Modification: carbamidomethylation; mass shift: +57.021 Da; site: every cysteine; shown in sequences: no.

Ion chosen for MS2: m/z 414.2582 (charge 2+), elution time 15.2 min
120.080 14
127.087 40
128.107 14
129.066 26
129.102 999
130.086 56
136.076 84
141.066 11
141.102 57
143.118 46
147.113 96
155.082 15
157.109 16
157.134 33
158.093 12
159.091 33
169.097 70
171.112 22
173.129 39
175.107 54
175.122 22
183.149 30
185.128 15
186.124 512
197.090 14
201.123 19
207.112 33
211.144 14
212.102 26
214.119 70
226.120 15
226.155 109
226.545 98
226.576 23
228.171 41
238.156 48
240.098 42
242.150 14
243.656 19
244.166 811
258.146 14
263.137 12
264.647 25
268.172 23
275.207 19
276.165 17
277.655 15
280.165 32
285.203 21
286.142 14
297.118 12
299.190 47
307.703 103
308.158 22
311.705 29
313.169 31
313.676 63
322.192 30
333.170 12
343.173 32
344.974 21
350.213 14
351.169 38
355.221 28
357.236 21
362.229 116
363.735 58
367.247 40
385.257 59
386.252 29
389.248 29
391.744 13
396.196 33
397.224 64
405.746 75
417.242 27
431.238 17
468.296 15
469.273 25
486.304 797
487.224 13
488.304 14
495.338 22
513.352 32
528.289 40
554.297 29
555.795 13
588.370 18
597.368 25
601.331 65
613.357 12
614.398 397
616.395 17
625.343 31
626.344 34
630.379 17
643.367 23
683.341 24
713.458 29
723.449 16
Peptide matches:
1. NVKPIRT | 95%
Theoretical neutral mass: 826.5025 Da | Error: -0.8 ppm | Matched intensity: 34% | Bonds covered: 5 of 6 | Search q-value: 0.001 | Source protein: Uncharacterized protein (Ferpe_0829, H9UBQ2) | Position in protein: 49-55 | Precursor neutral mass: 826.502 Da | Residues the ladder does not order: R6-T7
Annotation: {"186.124": "a2", "197.090": "b2-NH3", "214.119": "b2", "243.656": "y4(2+)", "276.165": "y2", "299.190": "y5-NH3(2+)", "307.703": "y5(2+)", "357.236": "y6(2+)", "367.247": "PIR internal", "389.248": "y3", "405.746": "p-NH3(2+)", "468.296": "y4-H2O", "469.273": "y4-NH3", "486.304": "y4", "495.338": "KPIR internal", "597.368": "y5-NH3", "614.398": "y5", "713.458": "y6"}

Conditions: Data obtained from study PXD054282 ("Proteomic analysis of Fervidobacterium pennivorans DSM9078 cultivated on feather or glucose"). Sample source (organism): Fervidobacterium pennivorans DSM 9078. Sample conditions: strain: DSM 9078; genome: CP003260. Digestion of the proteins employed trypsin. What were the spectra measured on? Orbitrap Exploris 480.